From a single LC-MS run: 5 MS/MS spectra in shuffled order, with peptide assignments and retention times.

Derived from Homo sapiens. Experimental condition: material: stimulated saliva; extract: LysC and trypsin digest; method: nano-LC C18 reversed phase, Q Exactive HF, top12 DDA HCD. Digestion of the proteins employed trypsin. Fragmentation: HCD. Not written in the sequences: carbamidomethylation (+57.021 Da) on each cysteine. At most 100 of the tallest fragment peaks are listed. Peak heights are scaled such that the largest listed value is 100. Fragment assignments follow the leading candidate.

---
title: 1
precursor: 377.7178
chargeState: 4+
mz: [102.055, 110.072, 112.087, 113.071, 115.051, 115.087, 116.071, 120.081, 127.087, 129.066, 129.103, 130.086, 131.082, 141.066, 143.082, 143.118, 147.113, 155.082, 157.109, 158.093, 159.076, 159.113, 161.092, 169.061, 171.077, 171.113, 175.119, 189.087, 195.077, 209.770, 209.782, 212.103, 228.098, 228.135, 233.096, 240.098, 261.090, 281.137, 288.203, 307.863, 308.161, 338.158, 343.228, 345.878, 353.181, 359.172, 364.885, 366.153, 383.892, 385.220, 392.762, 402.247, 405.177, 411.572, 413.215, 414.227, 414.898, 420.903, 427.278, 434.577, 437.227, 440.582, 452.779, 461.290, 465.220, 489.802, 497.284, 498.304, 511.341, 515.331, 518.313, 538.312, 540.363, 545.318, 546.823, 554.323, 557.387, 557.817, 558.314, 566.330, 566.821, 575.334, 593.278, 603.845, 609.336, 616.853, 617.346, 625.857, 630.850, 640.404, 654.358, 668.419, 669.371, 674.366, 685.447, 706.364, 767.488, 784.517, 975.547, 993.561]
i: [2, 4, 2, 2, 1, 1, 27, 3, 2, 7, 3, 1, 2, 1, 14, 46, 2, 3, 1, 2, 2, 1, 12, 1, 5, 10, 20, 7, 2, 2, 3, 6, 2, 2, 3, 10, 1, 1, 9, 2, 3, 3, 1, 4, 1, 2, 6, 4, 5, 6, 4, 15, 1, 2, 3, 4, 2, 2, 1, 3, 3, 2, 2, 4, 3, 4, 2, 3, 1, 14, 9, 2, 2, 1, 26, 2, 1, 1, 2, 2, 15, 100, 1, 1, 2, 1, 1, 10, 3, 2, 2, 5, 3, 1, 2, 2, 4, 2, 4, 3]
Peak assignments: 110.072 is imm. H | 112.087 is imm. R-NH3 | 115.051 is int. GG | 131.082 is int. TG-CO | 141.066 is int. TG-H2O | 143.118 is a2+ | 157.109 is y1-H2O+ | 158.093 is y1-NH3+ | 159.076 is int. TG | 161.092 is int. ST-CO | 171.077 is int. ST-H2O | 171.113 is b2+ | 175.119 is y1+ | 189.087 is int. ST | 228.135 is int. VQ | 307.863 is y7+++ | 343.228 is y5++ | 345.878 is y9+++ | 364.885 is y10+++ | 383.892 is y11+++ | 392.762 is y6++ | 427.278 is y3-NH3+ | 452.779 is y7-NH3++ | 461.290 is y7++ | 489.802 is y8++ | 518.313 is y9++ | 538.312 is y10-NH3++ | 540.363 is y4-NH3+ | 546.823 is y10++ | 557.387 is y4+ | 566.821 is y11-NH3++ | 575.334 is y11++ | 616.853 is y12-H2O++ | 617.346 is y12-NH3++ | 625.857 is y12++ | 668.419 is y5-NH3+ | 669.371 is y13++ | 685.447 is y5+ | 767.488 is y6-NH3+ | 784.517 is y6+
What it could be:
1. AVSTGGGGHVQLLRR (0.99)
Elution time: 49.9 minutes

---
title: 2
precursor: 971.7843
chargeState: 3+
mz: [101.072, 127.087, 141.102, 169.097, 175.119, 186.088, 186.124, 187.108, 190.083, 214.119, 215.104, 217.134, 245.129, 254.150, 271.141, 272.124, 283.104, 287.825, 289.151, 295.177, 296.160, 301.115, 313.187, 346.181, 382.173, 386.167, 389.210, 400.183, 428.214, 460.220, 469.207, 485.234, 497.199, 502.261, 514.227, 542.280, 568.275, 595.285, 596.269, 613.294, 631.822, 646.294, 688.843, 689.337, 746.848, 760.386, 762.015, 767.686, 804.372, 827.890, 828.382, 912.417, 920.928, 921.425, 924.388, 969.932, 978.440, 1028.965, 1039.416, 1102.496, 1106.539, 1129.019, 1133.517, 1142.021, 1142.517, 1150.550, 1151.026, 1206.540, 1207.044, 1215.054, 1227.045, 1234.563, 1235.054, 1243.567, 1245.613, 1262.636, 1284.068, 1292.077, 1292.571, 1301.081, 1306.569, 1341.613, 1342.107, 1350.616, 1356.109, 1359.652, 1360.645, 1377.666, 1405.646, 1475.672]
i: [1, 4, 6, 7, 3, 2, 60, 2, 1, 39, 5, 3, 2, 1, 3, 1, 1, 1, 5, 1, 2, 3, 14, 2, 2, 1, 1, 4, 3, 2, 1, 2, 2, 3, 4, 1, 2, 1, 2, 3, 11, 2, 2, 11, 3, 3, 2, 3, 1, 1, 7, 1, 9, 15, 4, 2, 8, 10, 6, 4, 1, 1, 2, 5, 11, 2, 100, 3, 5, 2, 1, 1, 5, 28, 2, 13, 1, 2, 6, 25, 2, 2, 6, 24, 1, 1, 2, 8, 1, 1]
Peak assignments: 101.072 is imm. Q | 175.119 is y1+ | 186.088 is int. GQ | 186.124 is a2+ | 187.108 is int. VD-CO | 214.119 is b2+ | 215.104 is int. VD | 217.134 is int. PF-CO | 245.129 is int. PF | 272.124 is int. VDG | 295.177 is b3-H2O+ | 296.160 is b3-NH3+ | 301.115 is int. DGQ | 313.187 is b3+ | 346.181 is y3+ | 389.210 is y7++ | 400.183 is int. VDGQ | 428.214 is b4+ | 460.220 is int. PFTN | 485.234 is b5+ | 542.280 is y5-NH3+ | 595.285 is b6-H2O+ | 596.269 is b6-NH3+ | 613.294 is b6+ | 631.822 is y12++ | 646.294 is int. PFTNW | 689.337 is y13++ | 746.848 is y14++ | 760.386 is y7-NH3+ | 828.382 is y15++ | 912.417 is y16-H2O++ | 921.425 is y16++ | 969.932 is y17-NH3++ | 978.440 is y17++ | 1028.965 is y18++ | 1102.496 is y19++ | 1142.021 is y20-H2O++ | 1142.517 is y20-NH3++ | 1151.026 is y20++ | 1206.540 is y21-NH3++ | 1207.044 is y21-NH3++ 13C | 1215.054 is y21++ | 1234.563 is y22-H2O++ | 1235.054 is y22-NH3++ | 1243.567 is y22++ | 1245.613 is y12-NH3+ | 1262.636 is y12+ | 1292.077 is y23-H2O++ | 1292.571 is y23-NH3++ | 1301.081 is y23++ | 1341.613 is y24-H2O++ | 1342.107 is y24-NH3++ | 1350.616 is y24++ | 1359.652 is y13-H2O+ | 1360.645 is y13-NH3+ | 1377.666 is y13+ | 1475.672 is y14-NH3+
What it could be:
1. NVVDGQPFTNWYDN[Deamidated]GSNQVAFGRGNR (0.99)
Elution time: 127.6 minutes

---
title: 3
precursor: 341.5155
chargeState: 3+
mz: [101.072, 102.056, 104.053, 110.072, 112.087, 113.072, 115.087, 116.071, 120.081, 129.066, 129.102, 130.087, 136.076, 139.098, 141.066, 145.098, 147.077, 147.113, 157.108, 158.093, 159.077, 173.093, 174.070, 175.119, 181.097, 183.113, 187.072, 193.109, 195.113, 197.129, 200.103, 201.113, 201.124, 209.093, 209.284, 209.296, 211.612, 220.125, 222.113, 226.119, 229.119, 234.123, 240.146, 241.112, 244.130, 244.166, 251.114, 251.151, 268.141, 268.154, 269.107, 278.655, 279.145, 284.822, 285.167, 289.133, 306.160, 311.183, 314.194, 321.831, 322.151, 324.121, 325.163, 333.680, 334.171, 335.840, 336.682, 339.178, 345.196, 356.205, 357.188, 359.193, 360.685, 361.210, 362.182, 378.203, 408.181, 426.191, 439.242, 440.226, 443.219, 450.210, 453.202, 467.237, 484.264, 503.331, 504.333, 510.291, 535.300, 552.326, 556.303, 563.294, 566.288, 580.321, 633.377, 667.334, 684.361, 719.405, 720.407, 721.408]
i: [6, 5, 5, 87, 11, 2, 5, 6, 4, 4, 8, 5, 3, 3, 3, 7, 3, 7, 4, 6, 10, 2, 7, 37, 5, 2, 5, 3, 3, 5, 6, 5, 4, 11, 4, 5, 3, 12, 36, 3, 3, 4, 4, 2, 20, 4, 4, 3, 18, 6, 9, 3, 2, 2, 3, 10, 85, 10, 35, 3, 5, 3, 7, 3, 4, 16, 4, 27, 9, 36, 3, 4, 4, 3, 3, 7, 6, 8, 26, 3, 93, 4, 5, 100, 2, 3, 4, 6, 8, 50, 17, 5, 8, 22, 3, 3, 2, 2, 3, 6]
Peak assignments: 101.072 is imm. Q | 104.053 is imm. M | 110.072 is imm. H | 112.087 is imm. R-NH3 | 157.108 is y1-H2O+ | 158.093 is y1-NH3+ | 175.119 is y1+ | 200.103 is int. AQ | 222.113 is y3++ | 234.123 is b4++ | 240.146 is a2+ | 241.112 is int. HM-CO | 251.114 is b2-NH3+ | 251.151 is int. IH | 268.141 is b2+ | 269.107 is int. HM | 278.655 is y4++ | 289.133 is y2-NH3+ | 306.160 is y2+ | 311.183 is a3+ | 322.151 is b3-NH3+ | 334.171 is y5-NH3++ | 335.840 is parent-NH3+++ | 339.178 is b3+ | 356.205 is int. RAQ | 359.193 is b6++ | 378.203 is y6++ | 426.191 is y3-NH3+ | 439.242 is a4+ | 443.219 is y3+ | 450.210 is b4-NH3+ | 467.237 is b4+ | 552.326 is a5+ | 556.303 is y4+ | 563.294 is b5-NH3+ | 580.321 is b5+ | 667.334 is y5-NH3+ | 684.361 is y5+
What it could be:
1. [Gln->pyro-Glu]-QRAQIHMR (0.99)
Elution time: 37.6 minutes

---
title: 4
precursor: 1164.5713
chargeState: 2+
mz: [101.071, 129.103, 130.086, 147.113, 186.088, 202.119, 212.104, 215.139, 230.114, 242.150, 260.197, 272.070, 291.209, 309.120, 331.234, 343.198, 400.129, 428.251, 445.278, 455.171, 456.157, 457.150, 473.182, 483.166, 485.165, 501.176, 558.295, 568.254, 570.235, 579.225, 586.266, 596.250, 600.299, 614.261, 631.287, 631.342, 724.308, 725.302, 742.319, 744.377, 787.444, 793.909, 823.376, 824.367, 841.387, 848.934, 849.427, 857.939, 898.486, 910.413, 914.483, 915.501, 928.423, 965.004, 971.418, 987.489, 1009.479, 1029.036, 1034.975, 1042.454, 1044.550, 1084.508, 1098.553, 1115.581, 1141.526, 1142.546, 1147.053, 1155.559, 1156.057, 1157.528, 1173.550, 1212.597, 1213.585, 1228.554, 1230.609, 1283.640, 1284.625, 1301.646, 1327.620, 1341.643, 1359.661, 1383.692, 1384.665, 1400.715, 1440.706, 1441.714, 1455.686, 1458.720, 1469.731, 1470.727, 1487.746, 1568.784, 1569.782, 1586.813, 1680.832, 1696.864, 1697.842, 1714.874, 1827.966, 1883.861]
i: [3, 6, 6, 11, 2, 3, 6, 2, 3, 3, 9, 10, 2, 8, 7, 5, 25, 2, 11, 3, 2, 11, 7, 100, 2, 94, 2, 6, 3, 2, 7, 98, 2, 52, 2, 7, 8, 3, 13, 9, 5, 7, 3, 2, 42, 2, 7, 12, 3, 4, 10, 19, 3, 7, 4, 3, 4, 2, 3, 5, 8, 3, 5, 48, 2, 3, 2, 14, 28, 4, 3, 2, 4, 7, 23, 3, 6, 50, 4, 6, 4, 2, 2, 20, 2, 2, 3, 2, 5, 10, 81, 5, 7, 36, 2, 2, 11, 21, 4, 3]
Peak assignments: 101.071 is imm. Q | 129.103 is y1-H2O+ | 130.086 is y1-NH3+ | 147.113 is y1+ | 186.088 is int. NA | 202.119 is int. QT-CO | 212.104 is int. QT-H2O | 215.139 is int. TL | 230.114 is int. QT | 242.150 is int. LQ | 260.197 is y2+ | 272.070 is b2+ | 331.234 is y3+ | 343.198 is int. QTL | 400.129 is b3+ | 428.251 is y4-NH3+ | 445.278 is y4+ | 473.182 is a4+ | 483.166 is b4-H2O+ | 501.176 is b4+ | 558.295 is y10++ | 586.266 is a5+ | 596.250 is b5-H2O+ | 614.261 is b5+ | 631.342 is y6+ | 724.308 is b6-H2O+ | 742.319 is b6+ | 744.377 is y14++ | 787.444 is y7+ | 793.909 is y15++ | 823.376 is b7-H2O+ | 824.367 is b7-NH3+ | 841.387 is b7+ | 848.934 is y16-H2O++ | 849.427 is y16-NH3++ | 857.939 is y16++ | 910.413 is b8-H2O+ | 914.483 is y17++ | 915.501 is y8+ | 928.423 is b8+ | 965.004 is y18++ | 1009.479 is b9-H2O+ | 1029.036 is y19++ | 1034.975 is b19++ | 1044.550 is y9+ | 1098.553 is y10-NH3+ | 1115.581 is y10+ | 1155.559 is parent-H2O++ | 1156.057 is parent-NH3++ | 1212.597 is y11-H2O+ | 1213.585 is y11-NH3+ | 1230.609 is y11+ | 1283.640 is y12-H2O+ | 1284.625 is y12-NH3+ | 1301.646 is y12+ | 1383.692 is y13-NH3+ | 1400.715 is y13+ | 1469.731 is y14-H2O+ | 1470.727 is y14-NH3+ | 1487.746 is y14+ | 1569.782 is y15-NH3+ | 1586.813 is y15+ | 1696.864 is y16-H2O+ | 1697.842 is y16-NH3+ | 1714.874 is y16+ | 1827.966 is y17+ | 1883.861 is b17+
What it could be:
1. [Gln->pyro-Glu]-QCQTLQVSVADAEQRGENALK (0.99)
Elution time: 123.7 minutes

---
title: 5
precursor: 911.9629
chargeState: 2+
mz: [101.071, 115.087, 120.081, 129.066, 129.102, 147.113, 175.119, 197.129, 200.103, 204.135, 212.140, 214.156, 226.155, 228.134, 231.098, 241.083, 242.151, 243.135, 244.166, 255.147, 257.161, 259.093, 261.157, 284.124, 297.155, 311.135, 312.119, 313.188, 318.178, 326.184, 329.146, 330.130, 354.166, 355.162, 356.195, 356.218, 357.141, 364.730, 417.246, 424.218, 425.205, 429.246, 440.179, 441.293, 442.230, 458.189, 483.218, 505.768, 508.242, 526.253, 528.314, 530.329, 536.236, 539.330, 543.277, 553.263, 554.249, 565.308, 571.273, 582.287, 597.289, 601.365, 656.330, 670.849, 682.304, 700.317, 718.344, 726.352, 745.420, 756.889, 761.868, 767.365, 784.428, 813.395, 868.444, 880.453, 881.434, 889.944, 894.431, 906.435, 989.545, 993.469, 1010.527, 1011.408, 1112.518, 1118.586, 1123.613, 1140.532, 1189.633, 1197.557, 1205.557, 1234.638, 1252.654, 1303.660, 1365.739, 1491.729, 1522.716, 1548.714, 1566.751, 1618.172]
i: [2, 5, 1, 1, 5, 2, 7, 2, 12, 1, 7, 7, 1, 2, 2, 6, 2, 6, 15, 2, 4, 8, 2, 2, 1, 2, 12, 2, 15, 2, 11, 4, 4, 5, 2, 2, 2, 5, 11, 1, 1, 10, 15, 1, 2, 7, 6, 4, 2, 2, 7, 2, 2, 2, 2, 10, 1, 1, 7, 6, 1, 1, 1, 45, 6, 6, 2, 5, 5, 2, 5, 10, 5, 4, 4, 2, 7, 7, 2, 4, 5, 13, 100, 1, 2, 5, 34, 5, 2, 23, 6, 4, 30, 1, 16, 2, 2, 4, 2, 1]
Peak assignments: 101.071 is imm. Q | 129.102 is y1-H2O+ | 147.113 is y1+ | 200.103 is int. AQ | 214.156 is int. QL-CO | 226.155 is y2-H2O+ | 228.134 is int. QV | 231.098 is a2+ | 241.083 is b2-H2O+ | 242.151 is int. QL | 243.135 is int. LE | 244.166 is y2+ | 259.093 is b2+ | 311.135 is int. EAQ-H2O | 312.119 is b3-H2O+ | 313.188 is int. AQL | 329.146 is int. EAQ | 330.130 is b3+ | 355.162 is int. PEQ | 356.195 is int. QQV | 356.218 is int. LEL | 429.246 is y4+ | 440.179 is b4-H2O+ | 442.230 is int. EAQL | 458.189 is b4+ | 483.218 is int. PEQQ | 505.768 is y9++ | 528.314 is y5+ | 543.277 is a5+ | 553.263 is b5-H2O+ | 554.249 is b5-NH3+ | 571.273 is b5+ | 582.287 is int. PEQQV | 682.304 is b6-H2O+ | 700.317 is b6+ | 784.428 is y7+ | 813.395 is b7+ | 1010.527 is y9+ | 1123.613 is y10+ | 1234.638 is y11-H2O+ | 1252.654 is y11+ | 1365.739 is y12+
What it could be:
1. Q[Deamidated]EAQLELPEQQVGQPK (0.98)
Elution time: 94.7 minutes